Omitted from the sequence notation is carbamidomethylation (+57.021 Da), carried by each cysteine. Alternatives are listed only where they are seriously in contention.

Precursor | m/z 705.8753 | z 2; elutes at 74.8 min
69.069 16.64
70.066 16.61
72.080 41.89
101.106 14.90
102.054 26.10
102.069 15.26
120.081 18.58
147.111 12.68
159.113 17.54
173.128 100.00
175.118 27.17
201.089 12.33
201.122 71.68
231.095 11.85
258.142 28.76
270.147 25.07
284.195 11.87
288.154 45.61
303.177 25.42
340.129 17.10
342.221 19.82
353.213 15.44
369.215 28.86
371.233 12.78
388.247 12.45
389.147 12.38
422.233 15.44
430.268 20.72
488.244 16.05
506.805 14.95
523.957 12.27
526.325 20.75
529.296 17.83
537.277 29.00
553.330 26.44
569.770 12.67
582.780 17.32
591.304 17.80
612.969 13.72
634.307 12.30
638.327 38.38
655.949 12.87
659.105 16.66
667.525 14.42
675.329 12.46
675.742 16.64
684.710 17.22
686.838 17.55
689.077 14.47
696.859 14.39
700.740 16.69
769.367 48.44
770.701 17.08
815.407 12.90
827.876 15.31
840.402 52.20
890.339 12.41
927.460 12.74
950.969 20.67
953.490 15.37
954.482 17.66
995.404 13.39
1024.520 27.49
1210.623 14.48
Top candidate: SISVALAMTYAGAR (0.99)
Calculated mass: 1409.7337 Da; Precursor error: +1.7 ppm; Protein's organism: Haloferax mediterranei; Neutral mass: 1409.736 Da; Order not fixed by the main ion series: S1-I2, Y10-A11, G12-A13
Fragment annotation:
mz,ion
173.128,a2
201.122,b2
840.402,y8
769.367,y7
288.154,b3
72.080,V immonium
638.327,y6
537.277,y5
369.215,b4-H2O
1024.520,y10
175.118,y1
553.330,b6-H2O
303.177,y3
270.147,b3-H2O
953.490,y9
1210.623,y12
696.859,precursor-H2O++
284.195,internal VAL

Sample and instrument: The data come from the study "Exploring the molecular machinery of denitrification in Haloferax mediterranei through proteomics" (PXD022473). Source species: Haloferax mediterranei ATCC 33500. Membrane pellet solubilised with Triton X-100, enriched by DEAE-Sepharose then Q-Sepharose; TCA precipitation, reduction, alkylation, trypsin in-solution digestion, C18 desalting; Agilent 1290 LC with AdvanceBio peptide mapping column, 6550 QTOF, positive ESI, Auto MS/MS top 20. The enzyme used for digestion was trypsin. The fragments were produced by CID.